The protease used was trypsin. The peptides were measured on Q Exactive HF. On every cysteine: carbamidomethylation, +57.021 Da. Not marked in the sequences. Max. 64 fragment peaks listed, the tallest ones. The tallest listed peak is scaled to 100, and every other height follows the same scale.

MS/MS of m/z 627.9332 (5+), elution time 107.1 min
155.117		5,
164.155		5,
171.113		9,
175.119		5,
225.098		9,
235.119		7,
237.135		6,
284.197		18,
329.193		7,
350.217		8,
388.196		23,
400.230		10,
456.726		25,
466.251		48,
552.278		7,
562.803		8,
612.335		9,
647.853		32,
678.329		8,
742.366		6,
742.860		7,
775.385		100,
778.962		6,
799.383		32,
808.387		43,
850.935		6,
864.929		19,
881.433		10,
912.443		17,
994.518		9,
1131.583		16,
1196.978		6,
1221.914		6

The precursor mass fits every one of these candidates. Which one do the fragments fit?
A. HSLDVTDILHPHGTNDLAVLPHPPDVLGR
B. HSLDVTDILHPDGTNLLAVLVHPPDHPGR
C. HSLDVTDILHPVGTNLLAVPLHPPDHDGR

It is B, HSLDVTDILHPDGTNLLAVLVHPPDHPGR.

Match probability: 0.99
Fragment matches:
171.113 internal-AV
175.119 y1
225.098 b2
235.119 internal-HP
237.135 internal-VH
284.197 internal-LAV
329.193 y3
350.217 internal-LVH
388.196 y7 2+
456.726 y8 2+
466.251 y4
552.278 b5
562.803 y10 2+
612.335 y11 2+
647.853 y12 2+
678.329 y6
742.366 b14-H2O 2+
775.385 y7
799.383 b15-H2O 2+
808.387 b15 2+
864.929 b16 2+
881.433 b8
912.443 y8
994.518 b9
1131.583 b10